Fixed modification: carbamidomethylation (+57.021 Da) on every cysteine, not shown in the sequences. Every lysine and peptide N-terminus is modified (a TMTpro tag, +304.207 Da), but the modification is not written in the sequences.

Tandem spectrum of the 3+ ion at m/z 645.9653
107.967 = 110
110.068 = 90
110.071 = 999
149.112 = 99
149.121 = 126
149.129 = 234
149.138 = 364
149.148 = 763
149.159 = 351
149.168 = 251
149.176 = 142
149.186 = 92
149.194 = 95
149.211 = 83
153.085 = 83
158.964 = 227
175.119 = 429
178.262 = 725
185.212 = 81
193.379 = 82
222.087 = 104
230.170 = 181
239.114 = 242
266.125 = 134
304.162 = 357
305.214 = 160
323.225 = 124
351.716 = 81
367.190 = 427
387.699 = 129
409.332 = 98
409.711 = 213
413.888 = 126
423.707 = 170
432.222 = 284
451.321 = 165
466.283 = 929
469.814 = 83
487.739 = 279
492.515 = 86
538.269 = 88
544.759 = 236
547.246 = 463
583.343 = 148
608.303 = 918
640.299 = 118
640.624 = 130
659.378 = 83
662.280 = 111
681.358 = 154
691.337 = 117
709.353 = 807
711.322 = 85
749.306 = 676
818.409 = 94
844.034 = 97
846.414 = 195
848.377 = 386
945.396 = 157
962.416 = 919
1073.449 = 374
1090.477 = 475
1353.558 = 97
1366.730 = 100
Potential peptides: {"MGDTHQNVSDNEER": "99%"}
Modifications: only the fixed ones; Molecular formula: C70[13C]7H123N23[15N]2O31S; Explained intensity: 52%; Bonds covered: 10 of 13; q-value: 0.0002; Precursor neutral mass: 1934.874 Da
Labelled peaks:
- imm H, 110.071
- y1, 175.119
- TH internal, 239.114
- HQ internal, 266.125
- y2, 304.162
- whole tag, 305.214
- b5^2, 423.707
- b6^2, 487.739
- b7^2, 544.759
- y4, 547.246
- b3, 608.303
- y5, 662.280
- a4, 681.358
- b4-H2O, 691.337
- b4, 709.353
- y6, 749.306
- b5, 846.414
- y7, 848.377
- y8-NH3, 945.396
- y8, 962.416
- y9-NH3, 1073.449
- y9, 1090.477

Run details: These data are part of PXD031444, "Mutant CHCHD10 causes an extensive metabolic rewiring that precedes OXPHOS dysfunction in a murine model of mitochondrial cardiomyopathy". Organism: Mus musculus. Sample conditions: material: heart. Proteins were cut into peptides with trypsin. Fragmentation: HCD; instrument: Orbitrap Fusion Lumos.